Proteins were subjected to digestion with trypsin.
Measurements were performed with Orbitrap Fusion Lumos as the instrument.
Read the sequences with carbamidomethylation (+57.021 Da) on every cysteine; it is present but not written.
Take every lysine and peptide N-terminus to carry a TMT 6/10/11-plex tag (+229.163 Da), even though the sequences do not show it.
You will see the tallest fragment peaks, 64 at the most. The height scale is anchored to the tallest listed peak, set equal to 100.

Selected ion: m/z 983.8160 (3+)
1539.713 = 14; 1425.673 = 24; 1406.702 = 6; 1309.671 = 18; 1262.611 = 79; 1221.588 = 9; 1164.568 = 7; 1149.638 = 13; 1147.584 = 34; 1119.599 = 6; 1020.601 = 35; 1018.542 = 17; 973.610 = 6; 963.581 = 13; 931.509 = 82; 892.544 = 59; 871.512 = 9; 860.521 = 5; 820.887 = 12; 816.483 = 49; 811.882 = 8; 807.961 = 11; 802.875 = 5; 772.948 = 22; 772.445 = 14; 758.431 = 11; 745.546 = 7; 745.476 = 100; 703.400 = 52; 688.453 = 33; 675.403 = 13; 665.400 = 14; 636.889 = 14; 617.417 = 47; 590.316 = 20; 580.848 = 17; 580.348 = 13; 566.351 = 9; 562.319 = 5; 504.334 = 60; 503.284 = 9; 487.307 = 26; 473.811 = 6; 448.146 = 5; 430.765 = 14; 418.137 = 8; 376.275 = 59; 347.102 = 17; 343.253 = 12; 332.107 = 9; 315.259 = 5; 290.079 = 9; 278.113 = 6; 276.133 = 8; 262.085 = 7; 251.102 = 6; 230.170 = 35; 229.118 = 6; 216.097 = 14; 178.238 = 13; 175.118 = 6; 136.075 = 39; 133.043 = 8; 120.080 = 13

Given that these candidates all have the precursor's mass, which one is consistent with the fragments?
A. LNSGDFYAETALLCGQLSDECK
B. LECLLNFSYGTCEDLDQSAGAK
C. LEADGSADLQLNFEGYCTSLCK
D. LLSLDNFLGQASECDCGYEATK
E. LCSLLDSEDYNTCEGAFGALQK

E, peptide LCSLLDSEDYNTCEGAFGALQK.

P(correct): 99%
Fragment assignments: 745.476: y5; 931.509: b6; 1262.611: b9; 504.334: y2; 376.275: y1; 892.544: y6; 703.400: b4; 816.483: b5; 617.417: y3; 136.075: immonium Y; 1020.601: y8; 230.170: intact tag; 1147.584: b8; 688.453: y4; 487.307: y2-NH3; 1425.673: b10; 590.316: b3; 1309.671: y10; 347.102: int(CEG); 1018.542: b7; 1539.713: b11; 216.097: int(NT); 1149.638: y9; 963.581: y7; 120.080: immonium F; 675.403: a4; 343.253: b1; 290.079: int(CE); 332.107: int(DSE); 503.284: b2; 418.137: int(CEGA); 133.043: immonium C(cam); 276.133: int(GAF); 262.085: int(TC); 278.113: int(YN); 229.118: int(LD); 562.319: a3; 315.259: a1; 448.146: int(TCEG)